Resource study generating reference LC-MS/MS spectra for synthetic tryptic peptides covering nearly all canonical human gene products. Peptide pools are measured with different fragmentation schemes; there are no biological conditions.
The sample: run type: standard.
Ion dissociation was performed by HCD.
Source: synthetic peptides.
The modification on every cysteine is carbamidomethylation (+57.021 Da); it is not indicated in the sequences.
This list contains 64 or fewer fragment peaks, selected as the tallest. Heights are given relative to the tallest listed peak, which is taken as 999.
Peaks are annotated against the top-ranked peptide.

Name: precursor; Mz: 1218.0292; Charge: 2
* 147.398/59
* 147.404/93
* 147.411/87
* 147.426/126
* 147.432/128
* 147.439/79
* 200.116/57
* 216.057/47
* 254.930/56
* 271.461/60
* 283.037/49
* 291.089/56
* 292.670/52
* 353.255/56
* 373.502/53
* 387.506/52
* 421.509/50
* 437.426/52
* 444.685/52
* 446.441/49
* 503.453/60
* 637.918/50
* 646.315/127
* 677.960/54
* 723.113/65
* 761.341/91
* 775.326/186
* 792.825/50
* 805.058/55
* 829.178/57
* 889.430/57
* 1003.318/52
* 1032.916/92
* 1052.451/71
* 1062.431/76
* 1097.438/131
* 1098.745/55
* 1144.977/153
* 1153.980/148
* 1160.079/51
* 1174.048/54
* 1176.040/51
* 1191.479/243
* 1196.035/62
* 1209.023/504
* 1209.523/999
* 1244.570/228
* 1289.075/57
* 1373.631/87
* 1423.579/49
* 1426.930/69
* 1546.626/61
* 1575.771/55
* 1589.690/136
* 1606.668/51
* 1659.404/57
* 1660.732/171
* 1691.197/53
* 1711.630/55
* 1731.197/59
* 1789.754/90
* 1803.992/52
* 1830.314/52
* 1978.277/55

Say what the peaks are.
y6 = 646.315; y7 = 761.341; b6 = 775.326; y8 = 889.430; y18 2+ = 1032.916; b9 = 1062.431; y19 2+ = 1097.438; b20 2+ = 1144.977; b10 = 1191.479; prec-H2O 2+ = 1209.023; prec-NH3 2+ = 1209.523; y11 = 1244.570; y12 = 1373.631; b13 = 1546.626; y14 = 1589.690; y15 = 1660.732; b15 = 1789.754

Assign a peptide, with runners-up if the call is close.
{"LKECEDASEEPEEKDANQGEK": "99%"}

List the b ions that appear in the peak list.
b6, b9, b10, b13, b15 and b20.

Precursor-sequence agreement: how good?
From the calculated m/z, 1218.0294, an error of -0.1 ppm follows.